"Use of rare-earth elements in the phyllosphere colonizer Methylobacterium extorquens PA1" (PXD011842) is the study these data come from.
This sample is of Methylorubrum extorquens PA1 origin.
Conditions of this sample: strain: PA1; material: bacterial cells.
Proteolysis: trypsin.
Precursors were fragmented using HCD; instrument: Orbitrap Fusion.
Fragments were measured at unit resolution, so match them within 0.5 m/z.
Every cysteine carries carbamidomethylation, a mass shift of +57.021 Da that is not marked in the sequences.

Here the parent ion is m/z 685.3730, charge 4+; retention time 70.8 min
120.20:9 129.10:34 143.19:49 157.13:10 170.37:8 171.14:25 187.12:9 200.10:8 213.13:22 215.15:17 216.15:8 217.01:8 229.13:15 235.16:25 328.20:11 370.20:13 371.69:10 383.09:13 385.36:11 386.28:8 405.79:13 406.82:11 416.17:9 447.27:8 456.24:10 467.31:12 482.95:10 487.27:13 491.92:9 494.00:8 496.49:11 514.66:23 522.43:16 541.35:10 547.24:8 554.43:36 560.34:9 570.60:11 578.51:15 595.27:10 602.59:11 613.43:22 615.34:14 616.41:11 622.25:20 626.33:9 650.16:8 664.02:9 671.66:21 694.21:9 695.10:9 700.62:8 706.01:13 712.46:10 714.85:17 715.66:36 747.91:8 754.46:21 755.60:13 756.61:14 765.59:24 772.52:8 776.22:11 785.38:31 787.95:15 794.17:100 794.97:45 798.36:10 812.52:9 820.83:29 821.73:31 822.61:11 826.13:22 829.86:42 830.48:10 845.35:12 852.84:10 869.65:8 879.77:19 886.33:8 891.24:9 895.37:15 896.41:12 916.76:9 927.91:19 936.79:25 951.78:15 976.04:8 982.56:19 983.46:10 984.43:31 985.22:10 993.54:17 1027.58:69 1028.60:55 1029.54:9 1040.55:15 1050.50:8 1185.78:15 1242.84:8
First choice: GIAQGDVILDVAGTSVSKPSEVQAQIR
Est. probability: 99%
Competing matches: n/a
Chemical formula: C117H200N34O41 | Precursor mass error: +0.7 ppm | Backbone bonds with an ion: 15 of 26 | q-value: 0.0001 | Precursor neutral mass: 2737.463 Da | Stretches of unproven order: G1-I2, A3-Q4, G5-I8, S15-V16, P19-V22, Q25-R27
Assigned peaks:
| m/z | ion |
|---|---|
| 143.19 | a2 |
| 157.13 | y1-18 |
| 171.14 | b2 |
| 370.20 | b4 |
| 416.17 | y3 |
| 487.27 | y4 |
| 578.51 | y10^2 |
| 615.34 | y5 |
| 714.85 | y13^2 |
| 754.46 | b8 |
| 755.60 | b8+i |
| 765.59 | y14^2 |
| 794.17 | y15^2 |
| 829.86 | y16^2 |
| 936.79 | y18^2 |
| 982.56 | b10 |
| 983.46 | b10+i |
| 1027.58 | y9 |
| 1028.60 | y9+i |
| 1242.84 | y11 |